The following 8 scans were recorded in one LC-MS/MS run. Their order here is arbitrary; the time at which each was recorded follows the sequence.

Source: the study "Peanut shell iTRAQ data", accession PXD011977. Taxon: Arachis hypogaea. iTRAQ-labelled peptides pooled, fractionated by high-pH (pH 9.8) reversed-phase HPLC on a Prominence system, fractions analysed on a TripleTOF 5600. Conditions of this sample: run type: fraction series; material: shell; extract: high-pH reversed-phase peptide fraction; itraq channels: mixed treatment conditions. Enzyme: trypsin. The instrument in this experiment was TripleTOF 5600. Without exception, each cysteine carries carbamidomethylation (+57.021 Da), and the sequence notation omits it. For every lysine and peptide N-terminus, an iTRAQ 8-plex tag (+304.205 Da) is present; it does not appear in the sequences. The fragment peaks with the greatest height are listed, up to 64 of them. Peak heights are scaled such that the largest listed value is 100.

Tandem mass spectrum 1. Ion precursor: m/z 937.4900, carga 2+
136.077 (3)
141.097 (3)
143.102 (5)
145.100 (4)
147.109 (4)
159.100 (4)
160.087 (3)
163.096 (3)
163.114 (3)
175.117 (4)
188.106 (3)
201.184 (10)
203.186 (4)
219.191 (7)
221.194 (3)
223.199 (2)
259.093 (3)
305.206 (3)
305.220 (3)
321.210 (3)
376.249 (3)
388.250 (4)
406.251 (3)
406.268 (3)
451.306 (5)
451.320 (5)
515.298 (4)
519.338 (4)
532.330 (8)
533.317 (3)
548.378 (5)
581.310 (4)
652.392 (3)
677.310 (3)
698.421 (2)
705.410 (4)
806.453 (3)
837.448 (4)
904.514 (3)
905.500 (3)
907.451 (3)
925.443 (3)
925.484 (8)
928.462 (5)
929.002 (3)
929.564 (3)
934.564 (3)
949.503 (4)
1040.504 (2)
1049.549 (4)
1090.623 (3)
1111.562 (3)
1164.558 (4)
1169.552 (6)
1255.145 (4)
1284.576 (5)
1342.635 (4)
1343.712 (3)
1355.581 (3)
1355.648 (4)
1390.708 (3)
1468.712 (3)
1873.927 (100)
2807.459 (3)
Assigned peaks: y1 +R (175.117), y4 +PFL (532.330), y7 +TYE (925.484), y8 +D (1040.504), y9 +E (1169.552), y10 +D (1284.576), y12 +LA (1468.712), b1 +T (406.268), b2 +L (519.338), b4 +AD (705.410), b9 (1342.635), y4-NH3 (515.298), y7-H2O (907.451), p-H2O++ (928.462), imm. Y (136.077)
Leading candidate: TLADEDTYEPFLR
Conf.: highly likely
Also possible: none in contention
RT (min): 29.2

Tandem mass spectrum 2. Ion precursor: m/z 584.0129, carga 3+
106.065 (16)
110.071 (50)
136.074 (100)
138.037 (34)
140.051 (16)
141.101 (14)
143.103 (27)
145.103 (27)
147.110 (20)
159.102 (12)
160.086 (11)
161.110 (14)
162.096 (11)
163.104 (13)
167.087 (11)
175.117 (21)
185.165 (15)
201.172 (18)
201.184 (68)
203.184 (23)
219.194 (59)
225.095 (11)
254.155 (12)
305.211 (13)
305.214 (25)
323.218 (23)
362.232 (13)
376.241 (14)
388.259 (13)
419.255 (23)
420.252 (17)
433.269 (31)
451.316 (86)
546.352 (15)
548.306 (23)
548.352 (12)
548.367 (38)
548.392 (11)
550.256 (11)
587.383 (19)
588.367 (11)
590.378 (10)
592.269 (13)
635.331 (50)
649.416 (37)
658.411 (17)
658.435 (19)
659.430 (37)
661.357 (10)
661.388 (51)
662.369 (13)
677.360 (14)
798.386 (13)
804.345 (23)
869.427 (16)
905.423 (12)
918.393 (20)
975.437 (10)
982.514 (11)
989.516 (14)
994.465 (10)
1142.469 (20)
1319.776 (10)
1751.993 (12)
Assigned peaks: y1 +K (451.316), y3 +PT (649.416), b1 +G (362.232), b2 +A (433.269), b3 +I (546.352), cleaved tag (305.211)
Leading candidate: GAIDPTEIPTK
Conf.: almost certain
Also possible: none in contention
Probably mixed in: ASGDYAIVISHNPDNDTSR (4+), giving y1 (175.117), y5 (592.269), b4 (635.331), b5 (798.386), y7 (804.345), b6 (869.427), y8 (918.393), b7 (982.514), y10 (1142.469)
RT (min): 15.2

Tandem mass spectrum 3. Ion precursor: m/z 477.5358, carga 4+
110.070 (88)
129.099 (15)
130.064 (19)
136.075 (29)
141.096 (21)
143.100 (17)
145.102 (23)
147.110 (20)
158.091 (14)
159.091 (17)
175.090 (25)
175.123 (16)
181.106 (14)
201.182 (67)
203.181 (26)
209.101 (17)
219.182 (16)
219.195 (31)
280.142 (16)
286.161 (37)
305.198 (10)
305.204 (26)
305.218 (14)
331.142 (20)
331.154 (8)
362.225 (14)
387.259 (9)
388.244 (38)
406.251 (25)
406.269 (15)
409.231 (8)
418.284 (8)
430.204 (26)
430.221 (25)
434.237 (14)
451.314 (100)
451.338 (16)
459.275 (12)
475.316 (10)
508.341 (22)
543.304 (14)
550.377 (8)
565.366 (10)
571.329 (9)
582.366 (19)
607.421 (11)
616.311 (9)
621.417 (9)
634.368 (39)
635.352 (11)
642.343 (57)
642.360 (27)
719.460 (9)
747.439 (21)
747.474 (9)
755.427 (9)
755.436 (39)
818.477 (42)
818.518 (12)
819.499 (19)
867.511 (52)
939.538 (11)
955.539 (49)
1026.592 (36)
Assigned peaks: y1 +K (451.314), y2 +M (582.366), b1 +T (406.251), b3 +ID (634.368), b4 +I (747.439), b5 +A (818.477), b6 +H (955.539), b7 +A (1026.592), a4 (719.460), imm. H (110.070), imm. W (159.091)
Leading candidate: TIDIAHAWIMK
Conf.: highly likely
Also possible: none in contention
RT (min): 30.5

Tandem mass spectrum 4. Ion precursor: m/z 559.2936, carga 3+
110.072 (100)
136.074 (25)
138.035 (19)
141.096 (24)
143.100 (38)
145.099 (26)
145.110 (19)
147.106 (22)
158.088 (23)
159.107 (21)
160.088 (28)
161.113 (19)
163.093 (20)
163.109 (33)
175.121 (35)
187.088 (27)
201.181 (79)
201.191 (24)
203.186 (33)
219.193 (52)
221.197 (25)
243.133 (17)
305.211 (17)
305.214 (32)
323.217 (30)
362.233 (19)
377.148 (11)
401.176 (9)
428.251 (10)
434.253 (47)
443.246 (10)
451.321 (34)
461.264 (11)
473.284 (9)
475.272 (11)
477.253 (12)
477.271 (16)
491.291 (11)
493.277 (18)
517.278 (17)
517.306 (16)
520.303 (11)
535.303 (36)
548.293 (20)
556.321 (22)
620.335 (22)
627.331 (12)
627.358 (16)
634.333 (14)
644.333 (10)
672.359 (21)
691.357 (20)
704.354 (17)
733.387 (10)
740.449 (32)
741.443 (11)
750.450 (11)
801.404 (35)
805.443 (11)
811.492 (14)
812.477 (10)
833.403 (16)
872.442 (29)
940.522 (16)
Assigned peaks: y1 +R (175.121), y6 (691.357), b1 +E (434.253), b2 +T (535.303), b3 +H (672.359), b4 +E (801.404), b5 +A (872.442), y5-CH4SO (556.321), y6-CH4SO (627.358), y9-CH4SO (940.522), imm. H (110.072), cleaved tag (305.214)
Leading candidate: ETHEAIAIAM(ox)NR
Conf.: almost certain
Also possible: none in contention
RT (min): 9.1

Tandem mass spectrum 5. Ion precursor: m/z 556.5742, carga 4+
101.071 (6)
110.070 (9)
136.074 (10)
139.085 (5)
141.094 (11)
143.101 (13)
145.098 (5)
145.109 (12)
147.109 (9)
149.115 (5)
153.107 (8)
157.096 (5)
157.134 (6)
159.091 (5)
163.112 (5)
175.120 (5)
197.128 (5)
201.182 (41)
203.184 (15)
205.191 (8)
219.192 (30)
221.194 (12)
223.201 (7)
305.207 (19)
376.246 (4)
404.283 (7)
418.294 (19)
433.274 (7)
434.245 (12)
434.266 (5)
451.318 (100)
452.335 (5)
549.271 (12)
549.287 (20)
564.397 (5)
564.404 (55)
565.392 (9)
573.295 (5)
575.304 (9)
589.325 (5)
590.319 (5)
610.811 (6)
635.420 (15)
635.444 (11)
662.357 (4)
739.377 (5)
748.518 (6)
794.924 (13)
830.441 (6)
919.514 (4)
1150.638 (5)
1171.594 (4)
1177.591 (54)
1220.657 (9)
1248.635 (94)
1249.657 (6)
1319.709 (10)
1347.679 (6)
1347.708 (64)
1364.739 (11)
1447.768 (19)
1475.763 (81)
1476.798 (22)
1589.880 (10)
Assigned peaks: y1 +K (451.318), y2 +L (564.404), y3 +A (635.444), y4 +L (748.518), b2 +ED (549.287), b3 +I (662.357), b5 +TR (919.514), b7 +EE (1177.591), b8 +A (1248.635), b9 +V (1347.708), b10 +Q (1475.763), b11++ +L (794.924), b12++ +A (830.441), a9 (1319.709), a10 (1447.768), imm. Q (101.071)
Leading candidate: EDITREEAVQLALK
Conf.: almost certain
Also possible: none in contention
RT (min): 22.0

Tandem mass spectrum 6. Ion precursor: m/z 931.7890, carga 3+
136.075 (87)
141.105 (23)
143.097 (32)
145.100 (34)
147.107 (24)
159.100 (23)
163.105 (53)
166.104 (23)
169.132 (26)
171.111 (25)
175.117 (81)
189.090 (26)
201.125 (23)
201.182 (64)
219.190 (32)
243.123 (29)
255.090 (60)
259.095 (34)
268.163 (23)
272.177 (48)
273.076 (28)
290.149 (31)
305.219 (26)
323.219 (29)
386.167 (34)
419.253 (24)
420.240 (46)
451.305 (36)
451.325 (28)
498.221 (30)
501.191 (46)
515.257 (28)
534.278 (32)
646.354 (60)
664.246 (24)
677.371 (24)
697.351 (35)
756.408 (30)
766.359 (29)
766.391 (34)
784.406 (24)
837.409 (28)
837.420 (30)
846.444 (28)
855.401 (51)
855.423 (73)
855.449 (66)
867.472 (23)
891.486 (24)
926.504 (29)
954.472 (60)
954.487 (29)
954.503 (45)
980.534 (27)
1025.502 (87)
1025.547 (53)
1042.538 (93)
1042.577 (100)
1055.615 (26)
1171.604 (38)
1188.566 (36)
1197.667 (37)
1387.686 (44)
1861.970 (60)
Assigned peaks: y1 +R (175.117), y2 +D (290.149), y6 (646.354), y8 +AE (846.444), y10 +PV (1042.538), y11 +E (1171.604), y13 +SE (1387.686), b1 +D (420.240), b2 +N (534.278), b3 +Y (697.351), b5 +SA (855.423), b6 +V (954.487), b7 +A (1025.502), b8 +Y (1188.566), y10-NH3 (1025.547), b4-H2O (766.359), b5-H2O (837.409), imm. Y (136.075)
Leading candidate: DNYSAVAYFASEEPVAEGSLVDR
Conf.: almost certain
Also possible: none in contention
RT (min): 40.3

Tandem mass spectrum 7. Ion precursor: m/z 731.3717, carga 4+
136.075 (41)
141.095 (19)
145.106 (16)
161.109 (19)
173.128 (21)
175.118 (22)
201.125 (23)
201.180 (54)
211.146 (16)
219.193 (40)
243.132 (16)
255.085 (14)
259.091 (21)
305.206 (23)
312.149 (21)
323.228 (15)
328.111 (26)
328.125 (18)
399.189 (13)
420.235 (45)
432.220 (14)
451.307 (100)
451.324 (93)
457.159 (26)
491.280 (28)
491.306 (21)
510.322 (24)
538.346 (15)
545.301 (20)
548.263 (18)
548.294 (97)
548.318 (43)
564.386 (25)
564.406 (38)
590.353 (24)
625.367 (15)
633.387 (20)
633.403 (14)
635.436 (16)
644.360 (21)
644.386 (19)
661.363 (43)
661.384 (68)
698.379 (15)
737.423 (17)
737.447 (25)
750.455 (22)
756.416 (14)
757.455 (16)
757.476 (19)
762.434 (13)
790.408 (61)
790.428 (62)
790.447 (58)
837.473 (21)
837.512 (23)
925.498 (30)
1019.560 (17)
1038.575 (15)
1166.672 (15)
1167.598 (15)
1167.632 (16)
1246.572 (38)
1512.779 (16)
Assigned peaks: y1 +K (451.324), y2 +I (564.406), y3 +A (635.436), y4 +D (750.455), y5 +S (837.512), y8 +ESI (1166.672), b1 +D (420.235), b2 +A (491.280), b3 +G (548.294), b4 +I (661.384), b5 +E (790.428), b9 (1246.572), y11-H2O++ (756.416), a4 (633.387), a5 (762.434), internal-EPDD (457.159), imm. Y (136.075)
Leading candidate: DAGIEPDDEFYSLESISDAIK
Conf.: almost certain
Also possible: none in contention
RT (min): 49.2

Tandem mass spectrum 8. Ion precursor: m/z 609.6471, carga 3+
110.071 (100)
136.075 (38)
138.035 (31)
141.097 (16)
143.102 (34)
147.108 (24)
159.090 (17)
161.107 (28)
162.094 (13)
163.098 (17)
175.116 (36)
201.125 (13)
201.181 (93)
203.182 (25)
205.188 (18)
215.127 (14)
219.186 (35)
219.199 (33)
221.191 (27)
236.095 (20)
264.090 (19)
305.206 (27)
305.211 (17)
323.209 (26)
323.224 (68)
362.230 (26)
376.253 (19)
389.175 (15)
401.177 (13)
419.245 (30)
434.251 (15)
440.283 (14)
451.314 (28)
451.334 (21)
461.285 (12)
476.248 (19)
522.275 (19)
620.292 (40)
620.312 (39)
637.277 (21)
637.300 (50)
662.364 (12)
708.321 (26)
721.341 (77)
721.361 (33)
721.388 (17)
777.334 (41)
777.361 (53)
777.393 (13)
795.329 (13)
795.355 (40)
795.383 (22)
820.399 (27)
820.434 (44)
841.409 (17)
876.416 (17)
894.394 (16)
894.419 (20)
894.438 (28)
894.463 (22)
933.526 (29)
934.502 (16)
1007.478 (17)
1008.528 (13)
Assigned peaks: y1 +R (175.116), y4 +ATE (476.248), y6 +GS (620.292), y7 +T (721.341), y8 +V (820.399), b1 +G (362.230), b2 +C (522.275), b3 +D (637.300), b4 +A (708.321), b5 +S (795.355), b6 +V (894.438), b5-H2O (777.361), b6-H2O (876.416), cleaved tag (305.211)
Leading candidate: GCDASVLVTGSATER
Conf.: almost certain
Also possible: none in contention
RT (min): 13.0